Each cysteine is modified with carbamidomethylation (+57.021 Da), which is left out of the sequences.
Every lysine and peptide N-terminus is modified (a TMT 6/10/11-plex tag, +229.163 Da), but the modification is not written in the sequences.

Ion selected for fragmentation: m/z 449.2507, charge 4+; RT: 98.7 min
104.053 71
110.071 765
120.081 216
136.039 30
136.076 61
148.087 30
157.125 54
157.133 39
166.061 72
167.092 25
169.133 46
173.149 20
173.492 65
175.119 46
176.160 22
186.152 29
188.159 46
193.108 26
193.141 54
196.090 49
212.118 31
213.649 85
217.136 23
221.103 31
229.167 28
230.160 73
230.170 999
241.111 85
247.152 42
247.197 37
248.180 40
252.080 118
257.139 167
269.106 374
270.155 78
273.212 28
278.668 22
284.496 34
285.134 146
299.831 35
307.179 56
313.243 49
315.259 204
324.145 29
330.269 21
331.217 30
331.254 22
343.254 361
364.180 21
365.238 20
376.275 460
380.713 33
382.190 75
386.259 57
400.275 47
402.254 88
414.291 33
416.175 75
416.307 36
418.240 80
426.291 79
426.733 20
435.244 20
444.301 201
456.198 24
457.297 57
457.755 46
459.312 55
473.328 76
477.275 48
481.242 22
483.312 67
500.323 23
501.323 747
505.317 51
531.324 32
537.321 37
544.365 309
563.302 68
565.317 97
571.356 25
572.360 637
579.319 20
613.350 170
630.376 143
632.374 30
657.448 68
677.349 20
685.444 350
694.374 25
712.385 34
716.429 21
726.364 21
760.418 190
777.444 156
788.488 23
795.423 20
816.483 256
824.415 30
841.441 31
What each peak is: 104.053 immonium M; 110.071 immonium H; 120.081 immonium F; 230.170 whole tag; 241.111 int. MH-CO; 257.139 int. HF-CO; 269.106 int. MH; 285.134 int. HF; 315.259 a(1); 343.254 b(1); 376.275 y(1); 382.190 int. IMH; 416.175 int. MHF; 416.307 a(2); 426.291 b(2)-H2O; 444.301 b(2); 456.198 int. HFGN; 459.312 y(2)-CH4SO; 473.328 a(3); 477.275 b(7)(2+); 481.242 y(6)-NH3(2+); 483.312 b(3)-H2O; 501.323 b(3); 544.365 a(4); 572.360 b(4); 579.319 b(9)(2+); 630.376 y(4)-CH4SO; 657.448 a(5); 677.349 y(4)-NH3; 685.444 b(5); 694.374 y(4); 726.364 y(11)(2+); 777.444 y(5)-CH4SO; 788.488 a(6); 816.483 b(6); 824.415 y(5)-NH3; 841.441 y(5)
Peptide: LTGAIMHFGNM(ox)K
Estimated probability: 0.99
Modified residues: oxidation on M11; Error: +0.2 ppm; Matched intensity: 72%; Backbone bonds with an ion: 10 of 11; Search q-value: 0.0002; Measured neutral mass: 1792.974 Da; Order taken from the database: N10-M11

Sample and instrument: Source species: Sus scrofa domesticus. Sample conditions: strain: Large White; material: myocardial tissue. Proteins were subjected to digestion with trypsin. Run on Orbitrap Fusion, fragmented with HCD.